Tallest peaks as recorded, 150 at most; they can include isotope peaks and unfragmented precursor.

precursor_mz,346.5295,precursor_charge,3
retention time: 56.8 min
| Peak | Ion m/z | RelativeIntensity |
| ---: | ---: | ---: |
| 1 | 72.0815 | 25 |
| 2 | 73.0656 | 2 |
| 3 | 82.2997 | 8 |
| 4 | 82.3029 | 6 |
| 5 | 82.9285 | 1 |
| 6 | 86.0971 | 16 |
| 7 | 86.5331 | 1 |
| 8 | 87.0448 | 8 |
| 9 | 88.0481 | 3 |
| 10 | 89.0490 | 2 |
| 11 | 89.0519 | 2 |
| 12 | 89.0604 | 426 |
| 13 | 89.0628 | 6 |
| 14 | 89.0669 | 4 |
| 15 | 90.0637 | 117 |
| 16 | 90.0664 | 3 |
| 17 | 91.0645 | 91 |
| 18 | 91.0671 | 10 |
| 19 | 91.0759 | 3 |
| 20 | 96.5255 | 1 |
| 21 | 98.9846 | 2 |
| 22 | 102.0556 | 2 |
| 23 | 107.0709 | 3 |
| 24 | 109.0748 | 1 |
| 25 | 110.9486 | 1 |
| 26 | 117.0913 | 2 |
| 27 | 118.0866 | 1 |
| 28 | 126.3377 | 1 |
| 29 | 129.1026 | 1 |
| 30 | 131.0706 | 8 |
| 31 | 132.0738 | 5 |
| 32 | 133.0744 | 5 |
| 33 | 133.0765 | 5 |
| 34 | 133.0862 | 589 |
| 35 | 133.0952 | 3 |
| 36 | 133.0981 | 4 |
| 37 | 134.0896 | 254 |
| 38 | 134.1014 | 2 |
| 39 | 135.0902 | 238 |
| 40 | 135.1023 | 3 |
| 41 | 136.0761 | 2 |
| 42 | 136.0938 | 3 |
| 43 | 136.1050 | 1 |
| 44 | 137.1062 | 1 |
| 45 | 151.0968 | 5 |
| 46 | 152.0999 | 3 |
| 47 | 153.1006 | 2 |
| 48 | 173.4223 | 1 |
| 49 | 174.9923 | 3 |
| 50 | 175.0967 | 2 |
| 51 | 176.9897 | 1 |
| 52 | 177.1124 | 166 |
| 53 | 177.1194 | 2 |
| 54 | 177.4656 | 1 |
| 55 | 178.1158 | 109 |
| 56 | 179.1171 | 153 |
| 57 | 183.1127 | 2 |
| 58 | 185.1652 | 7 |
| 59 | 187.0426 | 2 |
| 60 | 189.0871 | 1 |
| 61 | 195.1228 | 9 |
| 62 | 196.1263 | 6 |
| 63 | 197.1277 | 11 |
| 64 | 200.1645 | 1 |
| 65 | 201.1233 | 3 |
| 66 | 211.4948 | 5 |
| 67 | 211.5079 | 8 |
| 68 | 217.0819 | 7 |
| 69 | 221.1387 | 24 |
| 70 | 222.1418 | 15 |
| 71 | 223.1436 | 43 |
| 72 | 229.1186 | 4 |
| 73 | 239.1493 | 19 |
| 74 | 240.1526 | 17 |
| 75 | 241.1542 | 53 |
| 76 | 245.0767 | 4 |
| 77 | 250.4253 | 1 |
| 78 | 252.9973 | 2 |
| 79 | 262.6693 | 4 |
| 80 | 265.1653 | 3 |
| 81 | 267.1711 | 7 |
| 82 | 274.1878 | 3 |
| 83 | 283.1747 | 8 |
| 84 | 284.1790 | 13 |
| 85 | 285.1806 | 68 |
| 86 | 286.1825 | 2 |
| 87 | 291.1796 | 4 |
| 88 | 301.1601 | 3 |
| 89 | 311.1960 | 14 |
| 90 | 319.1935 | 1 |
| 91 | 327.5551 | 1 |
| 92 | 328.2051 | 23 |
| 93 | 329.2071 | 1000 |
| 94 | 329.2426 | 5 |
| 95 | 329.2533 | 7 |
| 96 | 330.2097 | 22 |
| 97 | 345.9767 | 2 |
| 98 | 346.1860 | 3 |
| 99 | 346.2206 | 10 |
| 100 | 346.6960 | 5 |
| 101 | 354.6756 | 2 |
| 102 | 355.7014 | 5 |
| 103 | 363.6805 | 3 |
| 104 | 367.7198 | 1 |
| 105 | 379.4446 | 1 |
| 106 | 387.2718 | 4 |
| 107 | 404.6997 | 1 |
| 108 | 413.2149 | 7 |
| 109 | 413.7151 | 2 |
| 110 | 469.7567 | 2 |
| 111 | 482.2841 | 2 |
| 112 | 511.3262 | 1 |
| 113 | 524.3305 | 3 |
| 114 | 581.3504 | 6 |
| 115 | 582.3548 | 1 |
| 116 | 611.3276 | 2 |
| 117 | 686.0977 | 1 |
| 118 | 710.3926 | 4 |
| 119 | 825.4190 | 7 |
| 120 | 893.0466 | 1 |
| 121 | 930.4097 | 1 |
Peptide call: VLDELGRHV, 60%; else other, 40%
Precursor neutral mass: 1036.567 Da
Peak assignments: 72.0815 imm V; 86.0971 imm L/I; 102.0556 imm E; 118.0866 y(1); 185.1652 a(2); 291.1796 y(5)++; 355.7014 y(6)++; 404.6997 y(7)-NH3++; 413.2149 y(7)++; 413.7151 y(7)++ 13C; 469.7567 y(8)++; 581.3504 y(5); 582.3548 y(5) 13C; 710.3926 y(6); 825.4190 y(7)

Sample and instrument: The sample analysed here came from Homo sapiens. Peptides analyzed as is, no protease digest. Recorded with HCD fragmentation (instrument: Q Exactive HF).